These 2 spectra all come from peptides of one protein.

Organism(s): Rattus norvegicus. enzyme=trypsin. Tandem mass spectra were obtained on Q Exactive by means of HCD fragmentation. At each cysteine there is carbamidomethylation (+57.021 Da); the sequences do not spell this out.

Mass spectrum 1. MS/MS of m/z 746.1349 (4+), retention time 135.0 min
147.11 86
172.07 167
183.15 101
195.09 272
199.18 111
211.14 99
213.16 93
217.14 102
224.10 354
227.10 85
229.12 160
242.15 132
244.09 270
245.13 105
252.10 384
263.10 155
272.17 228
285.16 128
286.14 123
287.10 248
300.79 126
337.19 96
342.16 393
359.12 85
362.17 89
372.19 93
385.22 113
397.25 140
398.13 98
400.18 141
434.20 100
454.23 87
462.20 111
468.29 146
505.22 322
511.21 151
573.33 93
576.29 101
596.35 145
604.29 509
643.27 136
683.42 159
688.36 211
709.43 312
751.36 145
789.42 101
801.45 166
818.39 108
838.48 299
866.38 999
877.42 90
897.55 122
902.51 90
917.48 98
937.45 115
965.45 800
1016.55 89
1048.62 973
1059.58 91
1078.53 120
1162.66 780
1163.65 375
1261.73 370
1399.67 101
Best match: GHFYVFDVLDQDGNIVNPLEIQAHLK
Conf.: almost certain, 99%
Peak identities:
| m/z | ion |
|---|---|
| 866.38 | b(7) |
| 1048.62 | y(9) |
| 965.45 | b(8) |
| 1162.66 | y(10) |
| 604.29 | b(5) |
| 342.16 | b(3) |
| 1261.73 | y(11) |
| 505.22 | b(4) |
| 709.43 | y(6) |
| 838.48 | y(7) |
| 195.09 | b(2) |
| 244.09 | internal DQ |
| 287.10 | internal DGN |
| 172.07 | internal GN |
| 229.12 | internal LD |
| 263.10 | internal FD |
| 468.29 | y(4) |
| 751.36 | b(6) |
| 596.35 | y(5) |
| 400.18 | internal DGNI |
| 397.25 | y(3) |
| 242.15 | internal IQ |
| 285.16 | internal GNI |
| 1078.53 | b(9) |
| 937.45 | a(8) |
| 183.15 | internal PL-CO |
| 576.29 | a(5) |
| 211.14 | internal PL |
| 213.16 | internal VL |
| 362.17 | internal VFD |
| 454.23 | internal NPLE |
| 147.11 | y(1) |
| 359.12 | internal DQD |

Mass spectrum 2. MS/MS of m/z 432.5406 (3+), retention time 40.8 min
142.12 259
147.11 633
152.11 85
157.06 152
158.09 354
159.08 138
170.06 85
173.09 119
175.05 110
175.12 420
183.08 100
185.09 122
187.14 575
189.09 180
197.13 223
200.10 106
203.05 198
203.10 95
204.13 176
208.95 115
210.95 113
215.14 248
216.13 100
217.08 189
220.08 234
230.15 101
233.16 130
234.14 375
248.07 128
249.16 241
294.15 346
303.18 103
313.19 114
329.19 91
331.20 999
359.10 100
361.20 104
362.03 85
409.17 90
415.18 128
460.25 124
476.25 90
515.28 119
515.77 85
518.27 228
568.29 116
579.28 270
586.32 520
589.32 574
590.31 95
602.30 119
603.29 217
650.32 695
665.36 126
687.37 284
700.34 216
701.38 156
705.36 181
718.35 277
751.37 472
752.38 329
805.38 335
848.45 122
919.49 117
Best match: CSEAFVRDPSK
Conf.: almost certain, 99%
Peak identities:
| m/z | ion |
|---|---|
| 331.20 | y(3) |
| 147.11 | y(1) |
| 234.14 | y(2) |
| 220.08 | a(2) |
| 518.27 | internal FVRD |
| 248.07 | b(2) |
| 460.25 | y(8)(2+) |
| 848.45 | y(7) |
| 919.49 | y(8) |
| 568.29 | y(10)(2+) |
| 313.19 | y(3)-H2O |
| 216.13 | y(2)-H2O |
| 359.10 | b(3)-H2O |
| 515.77 | y(9)-H2O(2+) |

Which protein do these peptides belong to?
Carnitine O-palmitoyltransferase 2, mitochondrial (Cpt2, P18886).

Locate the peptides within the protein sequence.
GHFYVFDVLDQDGNIVNPLEIQAHLK (249-274), CSEAFVRDPSK (512-522).

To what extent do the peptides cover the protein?
They account for 37 of the protein's 658 residues (6%).